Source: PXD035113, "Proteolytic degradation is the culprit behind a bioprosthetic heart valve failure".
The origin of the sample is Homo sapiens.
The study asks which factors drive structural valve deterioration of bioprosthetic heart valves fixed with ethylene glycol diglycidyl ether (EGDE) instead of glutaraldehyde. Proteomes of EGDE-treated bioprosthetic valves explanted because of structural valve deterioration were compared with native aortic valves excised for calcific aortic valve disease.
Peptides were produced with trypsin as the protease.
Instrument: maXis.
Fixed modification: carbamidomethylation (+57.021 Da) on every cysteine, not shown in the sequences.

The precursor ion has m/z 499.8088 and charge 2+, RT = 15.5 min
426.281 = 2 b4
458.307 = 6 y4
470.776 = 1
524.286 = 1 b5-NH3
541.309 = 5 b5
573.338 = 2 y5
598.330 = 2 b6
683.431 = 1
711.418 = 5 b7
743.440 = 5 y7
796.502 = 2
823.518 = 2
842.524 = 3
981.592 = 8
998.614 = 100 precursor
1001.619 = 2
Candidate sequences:
#1 RVAVN[+0.9840]GLLR (99%)
Modifications: deamidation on N5
Monoisotopic mass: 997.6033 Da
Cleavages seen: 5 of 8
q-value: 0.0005
Protein match: Cartilage intermediate layer protein 2 (CILP2, Q8IUL8)
Protein positions: 1020-1028
Residues the ladder does not order: R1-V2, A3-V4, L8-R9